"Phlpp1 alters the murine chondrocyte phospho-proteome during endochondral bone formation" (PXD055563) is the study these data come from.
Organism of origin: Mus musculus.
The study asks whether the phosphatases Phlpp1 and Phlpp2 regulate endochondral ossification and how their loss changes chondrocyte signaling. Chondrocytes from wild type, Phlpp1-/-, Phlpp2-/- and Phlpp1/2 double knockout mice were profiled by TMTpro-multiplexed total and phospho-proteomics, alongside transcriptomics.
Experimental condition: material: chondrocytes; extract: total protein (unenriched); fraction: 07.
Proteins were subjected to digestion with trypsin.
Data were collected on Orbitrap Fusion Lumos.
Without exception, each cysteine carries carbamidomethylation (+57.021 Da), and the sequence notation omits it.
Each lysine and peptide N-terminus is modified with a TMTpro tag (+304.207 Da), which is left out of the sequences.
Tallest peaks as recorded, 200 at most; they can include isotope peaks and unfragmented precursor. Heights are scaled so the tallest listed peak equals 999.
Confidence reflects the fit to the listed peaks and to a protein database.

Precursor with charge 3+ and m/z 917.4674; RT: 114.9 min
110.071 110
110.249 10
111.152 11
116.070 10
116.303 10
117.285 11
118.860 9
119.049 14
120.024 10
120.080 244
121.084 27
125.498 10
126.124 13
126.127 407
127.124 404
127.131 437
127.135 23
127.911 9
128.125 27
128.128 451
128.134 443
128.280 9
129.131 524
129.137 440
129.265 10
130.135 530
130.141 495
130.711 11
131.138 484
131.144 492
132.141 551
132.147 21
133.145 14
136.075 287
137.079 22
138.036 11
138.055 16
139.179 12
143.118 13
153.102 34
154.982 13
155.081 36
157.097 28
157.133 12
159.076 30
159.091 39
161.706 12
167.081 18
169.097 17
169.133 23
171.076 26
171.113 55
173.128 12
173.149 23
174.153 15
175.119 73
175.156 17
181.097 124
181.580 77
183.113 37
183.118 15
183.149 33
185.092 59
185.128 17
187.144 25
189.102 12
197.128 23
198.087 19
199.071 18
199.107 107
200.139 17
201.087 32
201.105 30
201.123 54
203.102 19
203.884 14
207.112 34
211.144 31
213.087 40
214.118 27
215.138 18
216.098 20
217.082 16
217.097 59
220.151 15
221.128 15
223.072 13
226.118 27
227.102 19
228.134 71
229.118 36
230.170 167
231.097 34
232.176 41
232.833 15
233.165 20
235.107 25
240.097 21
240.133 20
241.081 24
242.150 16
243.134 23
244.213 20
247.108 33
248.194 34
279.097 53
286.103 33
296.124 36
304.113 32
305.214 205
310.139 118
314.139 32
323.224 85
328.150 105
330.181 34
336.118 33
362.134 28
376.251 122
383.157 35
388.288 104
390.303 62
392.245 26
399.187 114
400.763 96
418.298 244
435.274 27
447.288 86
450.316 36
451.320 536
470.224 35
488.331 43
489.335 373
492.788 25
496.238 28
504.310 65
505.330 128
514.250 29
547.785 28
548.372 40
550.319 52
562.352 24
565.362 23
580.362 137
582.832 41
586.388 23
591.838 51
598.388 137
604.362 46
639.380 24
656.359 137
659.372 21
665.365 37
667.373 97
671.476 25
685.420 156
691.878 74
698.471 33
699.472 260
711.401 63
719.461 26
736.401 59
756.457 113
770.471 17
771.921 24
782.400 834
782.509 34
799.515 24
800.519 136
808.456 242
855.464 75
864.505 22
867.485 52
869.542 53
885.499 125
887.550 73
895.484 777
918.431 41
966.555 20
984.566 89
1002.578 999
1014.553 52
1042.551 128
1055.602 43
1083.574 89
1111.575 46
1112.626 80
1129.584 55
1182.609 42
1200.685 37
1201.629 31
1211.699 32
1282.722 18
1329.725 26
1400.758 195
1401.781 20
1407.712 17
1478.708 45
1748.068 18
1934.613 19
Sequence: AAGYDLFSAYDYTISPMEK
Reliability: firm, 99%
Other possibilities: none
Modified residues: only the fixed ones
Formula: C114[13C]14H190N22[15N]4O38S
Backbone bonds with an ion: 13 of 18
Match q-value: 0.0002
Species: Mus musculus
Observed mass: 2749.380 Da
Annotation: 451.320 y1, 580.362 y2, 711.401 y3, 808.456 y4, 376.251 b1, 447.288 b2, 504.310 b3, 667.373 b4, 782.400 b5, 895.484 b6, 1042.551 b7, 1129.584 b8, 1478.708 b11, 562.352 y2-H2O, 1111.575 b8-H2O, 1182.609 b9-H2O, 639.380 a4, 867.485 a6, 1014.553 a7, 336.118 int(GYD), 120.080 imm(F), 136.075 imm(Y), 305.214 whole tag, 126.124 reporter, 126.127 reporter, 127.124 reporter, 127.131 reporter, 127.135 reporter, 128.125 reporter, 128.128 reporter, 128.134 reporter, 129.131 reporter, 129.137 reporter, 130.135 reporter, 130.141 reporter, 131.138 reporter, 131.144 reporter, 132.141 reporter, 132.147 reporter, 133.145 reporter, 121.084 imm(F) isotope, 137.079 imm(Y) isotope